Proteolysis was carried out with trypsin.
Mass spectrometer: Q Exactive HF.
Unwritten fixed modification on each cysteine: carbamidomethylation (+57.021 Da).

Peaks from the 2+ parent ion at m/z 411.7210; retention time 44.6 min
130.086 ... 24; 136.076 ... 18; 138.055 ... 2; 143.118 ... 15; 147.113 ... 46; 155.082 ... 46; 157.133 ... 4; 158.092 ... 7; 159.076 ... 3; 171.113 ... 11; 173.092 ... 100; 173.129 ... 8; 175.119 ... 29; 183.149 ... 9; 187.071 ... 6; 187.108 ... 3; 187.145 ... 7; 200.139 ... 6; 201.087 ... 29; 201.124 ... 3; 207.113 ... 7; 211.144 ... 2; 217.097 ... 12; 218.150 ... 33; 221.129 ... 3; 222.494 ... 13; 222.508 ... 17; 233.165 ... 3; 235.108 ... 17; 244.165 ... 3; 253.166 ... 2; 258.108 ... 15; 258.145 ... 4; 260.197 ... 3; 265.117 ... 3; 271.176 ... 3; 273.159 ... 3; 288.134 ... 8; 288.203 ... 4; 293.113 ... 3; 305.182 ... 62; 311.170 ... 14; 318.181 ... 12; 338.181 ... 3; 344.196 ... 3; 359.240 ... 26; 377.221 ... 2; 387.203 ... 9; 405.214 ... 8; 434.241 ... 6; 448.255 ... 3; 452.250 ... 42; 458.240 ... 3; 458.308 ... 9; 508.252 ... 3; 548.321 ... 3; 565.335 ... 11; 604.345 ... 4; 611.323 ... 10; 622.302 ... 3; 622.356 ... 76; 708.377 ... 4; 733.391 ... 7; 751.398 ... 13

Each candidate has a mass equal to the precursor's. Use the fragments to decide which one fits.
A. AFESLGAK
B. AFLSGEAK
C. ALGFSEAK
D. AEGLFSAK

D. The b and y ions that match come to 3 for A, 3 for B, 3 for C and 9 for D.

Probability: 0.99
Assigned peaks: y1 = 147.113; y2 = 218.150; y3 = 305.182; y4 = 452.250; y5 = 565.335; y6 = 622.356; y7 = 751.398; b2 = 201.087; b3 = 258.108; y1-NH3 = 130.086; y2-H2O = 200.139; y2-NH3 = 201.124; y4-H2O = 434.241; y6-H2O = 604.345; y7-H2O = 733.391; a2 = 173.092; GL-CO internal = 143.118; SA internal = 159.076; GL internal = 171.113; EG internal = 187.071; FS-CO internal = 207.113; FS-H2O internal = 217.097; FS internal = 235.108; GLF internal = 318.181; GLFS internal = 405.214